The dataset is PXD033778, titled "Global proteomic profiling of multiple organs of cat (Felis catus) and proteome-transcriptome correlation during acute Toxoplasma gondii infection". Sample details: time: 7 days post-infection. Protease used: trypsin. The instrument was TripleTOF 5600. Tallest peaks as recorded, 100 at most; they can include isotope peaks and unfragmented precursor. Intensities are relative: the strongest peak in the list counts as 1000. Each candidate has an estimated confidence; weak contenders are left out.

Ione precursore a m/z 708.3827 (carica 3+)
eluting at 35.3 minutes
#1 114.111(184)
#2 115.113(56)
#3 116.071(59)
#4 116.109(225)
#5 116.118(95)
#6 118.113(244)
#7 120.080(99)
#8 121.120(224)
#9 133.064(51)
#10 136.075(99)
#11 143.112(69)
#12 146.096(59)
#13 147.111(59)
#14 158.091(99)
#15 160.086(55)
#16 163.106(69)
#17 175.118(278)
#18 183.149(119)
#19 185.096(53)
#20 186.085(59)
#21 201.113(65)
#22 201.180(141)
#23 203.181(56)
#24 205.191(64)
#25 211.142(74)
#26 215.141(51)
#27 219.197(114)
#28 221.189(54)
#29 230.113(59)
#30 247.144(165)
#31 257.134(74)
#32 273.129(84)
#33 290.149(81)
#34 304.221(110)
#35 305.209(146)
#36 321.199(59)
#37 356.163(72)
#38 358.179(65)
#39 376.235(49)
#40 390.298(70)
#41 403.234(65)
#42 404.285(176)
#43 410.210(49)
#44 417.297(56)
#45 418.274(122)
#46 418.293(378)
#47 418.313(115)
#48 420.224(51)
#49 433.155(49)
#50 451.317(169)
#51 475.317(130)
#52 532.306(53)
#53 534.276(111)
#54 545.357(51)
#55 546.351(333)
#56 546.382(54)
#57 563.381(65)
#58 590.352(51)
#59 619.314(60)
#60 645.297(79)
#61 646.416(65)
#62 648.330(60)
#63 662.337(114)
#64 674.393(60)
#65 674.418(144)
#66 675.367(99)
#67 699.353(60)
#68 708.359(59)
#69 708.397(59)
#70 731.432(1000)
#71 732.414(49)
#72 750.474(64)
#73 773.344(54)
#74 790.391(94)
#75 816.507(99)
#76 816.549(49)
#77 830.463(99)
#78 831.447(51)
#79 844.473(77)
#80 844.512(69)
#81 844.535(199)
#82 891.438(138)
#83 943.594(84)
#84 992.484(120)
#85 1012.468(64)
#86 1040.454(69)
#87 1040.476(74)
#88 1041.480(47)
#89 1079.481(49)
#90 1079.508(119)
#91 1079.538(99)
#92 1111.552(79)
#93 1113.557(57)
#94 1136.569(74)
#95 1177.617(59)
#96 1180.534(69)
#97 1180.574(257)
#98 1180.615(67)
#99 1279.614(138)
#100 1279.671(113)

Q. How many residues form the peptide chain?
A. Residues: 16.

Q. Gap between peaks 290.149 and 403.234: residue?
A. The residue matching the gap of 113.085 is leucine or isoleucine (L/I), residue mass 113.084.

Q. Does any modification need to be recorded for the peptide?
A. Yes. Present: an iTRAQ 8-plex tag on the N-terminus.

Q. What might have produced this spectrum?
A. (+304.21)-LQQGIVTSTTQQMIDR [99%]

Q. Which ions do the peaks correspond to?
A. 175.118 [y1], 290.149 [y2], 403.234 [y3], 534.276 [y4], 662.337 [y5], 790.391 [y6], 891.438 [y7], 992.484 [y8], 1079.508 [y9], 1180.574 [y10], 1279.614 [y11], 418.293 [b1], 546.351 [b2], 674.418 [b3], 731.432 [b4], 844.512 [b5], 943.594 [b6], 158.091 [y1-NH3], 645.297 [y5-NH3], 390.298 [a1], 646.416 [a3], 114.111 [reporter], 115.113 [reporter], 116.109 [reporter], 116.118 [reporter], 118.113 [reporter], 121.120 [reporter]

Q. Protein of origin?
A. Capping protein regulator and myosin 1 linker 1 (CARMIL1, A0ABI7YL61), residues 682 to 697.

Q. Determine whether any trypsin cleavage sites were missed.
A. There are none.